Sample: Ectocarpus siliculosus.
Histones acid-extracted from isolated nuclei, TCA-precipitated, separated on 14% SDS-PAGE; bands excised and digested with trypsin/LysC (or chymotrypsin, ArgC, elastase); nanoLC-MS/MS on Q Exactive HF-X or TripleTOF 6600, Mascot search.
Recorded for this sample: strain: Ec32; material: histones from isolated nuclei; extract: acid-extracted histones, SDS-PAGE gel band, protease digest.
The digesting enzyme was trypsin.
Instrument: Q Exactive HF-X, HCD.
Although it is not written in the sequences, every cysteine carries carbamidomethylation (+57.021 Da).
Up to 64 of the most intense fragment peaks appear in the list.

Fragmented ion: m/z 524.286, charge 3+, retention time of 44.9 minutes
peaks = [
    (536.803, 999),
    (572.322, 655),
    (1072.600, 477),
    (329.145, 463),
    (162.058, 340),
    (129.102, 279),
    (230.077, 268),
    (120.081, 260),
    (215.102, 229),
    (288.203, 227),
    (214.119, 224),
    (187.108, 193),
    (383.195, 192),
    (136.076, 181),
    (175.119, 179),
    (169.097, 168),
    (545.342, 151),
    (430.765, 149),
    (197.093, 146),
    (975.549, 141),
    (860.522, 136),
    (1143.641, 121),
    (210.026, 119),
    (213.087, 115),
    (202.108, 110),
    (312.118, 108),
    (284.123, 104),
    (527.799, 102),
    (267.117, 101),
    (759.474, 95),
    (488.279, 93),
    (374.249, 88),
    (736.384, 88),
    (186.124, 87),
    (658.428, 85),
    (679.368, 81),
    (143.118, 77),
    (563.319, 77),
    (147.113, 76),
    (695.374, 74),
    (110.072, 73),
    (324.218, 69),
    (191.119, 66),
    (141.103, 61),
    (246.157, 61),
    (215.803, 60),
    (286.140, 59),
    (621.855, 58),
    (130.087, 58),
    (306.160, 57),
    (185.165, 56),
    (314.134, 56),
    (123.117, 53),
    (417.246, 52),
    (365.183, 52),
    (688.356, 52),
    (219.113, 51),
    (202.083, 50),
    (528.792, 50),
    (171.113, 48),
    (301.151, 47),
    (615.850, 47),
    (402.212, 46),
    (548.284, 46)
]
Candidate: VNDVAPDTTIKELR, secure, 99%
PTMs: none | Formula: C67H115N19O24 | Theoretical neutral mass: 1569.8362 Da | Intensity explained: 72% | Cleavages seen: 12 of 13 | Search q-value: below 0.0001 | Taxon: Ectocarpus siliculosus | Neutral mass: 1569.836 Da
Annotation: [(141.103, "internal AP-CO"), (143.118, "internal VA-CO"), (169.097, "internal AP"), (171.113, "internal VA"), (175.119, "y1"), (186.124, "a2"), (187.108, "internal DV-CO"), (197.093, "b2-NH3"), (202.083, "internal ND-CO"), (213.087, "internal PD"), (214.119, "b2"), (215.102, "internal DV"), (230.077, "internal ND"), (284.123, "internal APD"), (286.140, "internal DVA"), (288.203, "y2"), (301.151, "a3"), (312.118, "b3-NH3"), (314.134, "internal PDT"), (329.145, "b3"), (383.195, "internal DVAP"), (417.246, "y3"), (430.765, "y7^2+"), (488.279, "y8^2+"), (527.799, "y9-H2O^2+"), (536.803, "y9^2+"), (545.342, "y4"), (563.319, "y10-H2O^2+"), (572.322, "y10^2+"), (621.855, "y11^2+"), (658.428, "y5"), (679.368, "y12^2+"), (759.474, "y6"), (860.522, "y7"), (975.549, "y8"), (1072.600, "y9"), (1143.641, "y10")]